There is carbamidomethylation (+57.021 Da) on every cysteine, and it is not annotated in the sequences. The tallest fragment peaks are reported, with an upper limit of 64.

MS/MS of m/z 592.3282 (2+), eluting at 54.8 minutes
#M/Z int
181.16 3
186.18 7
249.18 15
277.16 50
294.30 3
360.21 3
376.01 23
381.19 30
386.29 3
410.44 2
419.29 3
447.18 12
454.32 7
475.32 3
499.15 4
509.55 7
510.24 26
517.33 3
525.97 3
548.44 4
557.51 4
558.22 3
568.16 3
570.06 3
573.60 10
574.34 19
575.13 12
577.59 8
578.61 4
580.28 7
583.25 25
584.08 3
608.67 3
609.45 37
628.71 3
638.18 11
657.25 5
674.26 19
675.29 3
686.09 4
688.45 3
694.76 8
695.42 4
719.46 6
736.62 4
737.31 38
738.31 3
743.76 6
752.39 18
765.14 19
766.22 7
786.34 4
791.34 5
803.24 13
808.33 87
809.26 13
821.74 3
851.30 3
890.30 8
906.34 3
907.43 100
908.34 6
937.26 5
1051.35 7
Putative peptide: FEVAQVESLR[Label:13C(6)] (99%)
PTMs: a heavy SILAC label on R10
Chemical formula: C46[13C]6H84N14O17
Theoretical neutral mass: 1182.6340 Da
Backbone bonds with an ion: 8 of 9
Source protein: Nucleoprotein TPR (Tpr, F6ZDS4)
Location: 1288-1297
Measured neutral mass: 1182.642 Da
Order not shown by the fragments: F1-E2
Interpreted peaks: {"907.43": "y8", "808.33": "y7", "277.16": "b2", "737.31": "y6", "609.45": "y5", "381.19": "y3", "510.24": "y4", "583.25": "p-18^2", "376.01": "b3", "674.26": "b6", "803.24": "b7", "809.26": "y7 isotope", "447.18": "b4", "890.30": "b8", "454.32": "y8^2", "908.34": "y8 isotope", "657.25": "b6-17", "791.34": "y7-17", "786.34": "b7-17", "738.31": "y6 isotope", "558.22": "b5-17", "181.16": "y1", "675.29": "b6 isotope"}

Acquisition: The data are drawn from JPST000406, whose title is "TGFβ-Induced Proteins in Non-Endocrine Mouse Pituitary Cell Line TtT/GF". The sample is from Mus musculus. Sample conditions: strain: TtT/GF; material: cultured cells; silac mix: vehicle (light) and SB431542 TGFβ receptor I inhibitor (heavy); fraction: fraction 3. The sample was digested using trypsin. Instrument: LTQ Orbitrap. MS2 resolution: low (0.5 m/z tolerance).